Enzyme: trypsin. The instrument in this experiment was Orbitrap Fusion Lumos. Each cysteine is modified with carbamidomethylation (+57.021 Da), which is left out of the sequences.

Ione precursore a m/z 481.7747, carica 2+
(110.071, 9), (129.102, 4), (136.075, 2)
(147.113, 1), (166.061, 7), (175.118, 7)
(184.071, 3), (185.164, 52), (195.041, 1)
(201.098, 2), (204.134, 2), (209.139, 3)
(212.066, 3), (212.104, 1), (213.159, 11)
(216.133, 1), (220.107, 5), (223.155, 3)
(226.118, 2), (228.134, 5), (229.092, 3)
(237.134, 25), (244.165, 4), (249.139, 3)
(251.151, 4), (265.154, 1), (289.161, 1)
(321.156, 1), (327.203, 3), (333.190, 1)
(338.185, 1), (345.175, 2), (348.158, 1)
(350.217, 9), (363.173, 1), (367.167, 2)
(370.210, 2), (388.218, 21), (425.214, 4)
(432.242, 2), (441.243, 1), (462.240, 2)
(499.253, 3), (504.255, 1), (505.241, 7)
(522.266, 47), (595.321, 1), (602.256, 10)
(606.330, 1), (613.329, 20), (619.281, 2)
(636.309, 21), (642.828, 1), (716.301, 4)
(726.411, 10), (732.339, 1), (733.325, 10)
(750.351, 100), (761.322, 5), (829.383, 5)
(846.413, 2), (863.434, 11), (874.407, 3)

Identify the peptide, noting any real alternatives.
VHIPQPSGK
Posterior probability: 99%

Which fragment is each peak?
ion	m/z
y1	147.113
y2	204.134
y4	388.218
y6	613.329
y7	726.411
y8^2	432.242
b2	237.134
b3	350.217
y1-18	129.102
y4-18	370.210
y5-17	499.253
y6-18	595.321
a2	209.139
immonium H	110.071

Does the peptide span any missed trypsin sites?
None were missed.

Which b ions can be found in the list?
b2 and b3.